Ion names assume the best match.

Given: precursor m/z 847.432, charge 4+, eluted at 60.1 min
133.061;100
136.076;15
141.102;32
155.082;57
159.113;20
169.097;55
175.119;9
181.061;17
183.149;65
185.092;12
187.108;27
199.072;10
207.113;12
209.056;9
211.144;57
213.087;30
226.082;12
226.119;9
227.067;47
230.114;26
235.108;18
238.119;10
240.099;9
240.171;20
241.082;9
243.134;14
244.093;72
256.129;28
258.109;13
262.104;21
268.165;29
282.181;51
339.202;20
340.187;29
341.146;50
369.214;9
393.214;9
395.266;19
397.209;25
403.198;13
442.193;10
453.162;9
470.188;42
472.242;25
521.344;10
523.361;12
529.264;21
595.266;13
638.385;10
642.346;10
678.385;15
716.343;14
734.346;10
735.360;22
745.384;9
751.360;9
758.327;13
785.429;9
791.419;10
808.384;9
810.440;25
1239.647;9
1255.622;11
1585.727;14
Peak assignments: [(133.061, "y1"), (159.113, "a2"), (169.097, "b2-H2O"), (187.108, "b2"), (244.093, "y2-H2O"), (256.129, "b3-H2O"), (262.104, "y2"), (268.165, "internal LGP"), (282.181, "internal PLA"), (339.202, "internal PALG"), (340.187, "internal PLE"), (341.146, "internal PDQ"), (395.266, "internal PLAL"), (397.209, "internal ALPD"), (403.198, "b4-H2O"), (470.188, "internal PDQE"), (472.242, "y4"), (529.264, "y5"), (642.346, "y6"), (810.440, "y8"), (1255.622, "b11"), (1585.727, "b14")]
Best hit: VSSFFSTLKEESQDKPLALPDQEPALGPLEN
Probability: 90%
Elemental formula: C151H236N36O52; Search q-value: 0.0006; From protein: Apolipoprotein A-IV (APOA4, F6RZ27); Residues: 354-384; Precursor neutral mass: 3385.699 Da; Order not fixed by the main ion series: V1-S2, S3-E11, S12-D14, K15-E23, P24-A25, P28-L29

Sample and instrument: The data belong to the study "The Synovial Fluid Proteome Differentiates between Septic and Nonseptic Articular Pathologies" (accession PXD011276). The sample was sourced from Equus caballus. Sample conditions: material: synovial fluid; health: healthy; collection: post mortem, abattoir; extract: ProteoMiner low-abundance protein enrichment, on-bead tryptic digest. Proteolysis: trypsin. The mass spectrometer used for acquisition was Q Exactive.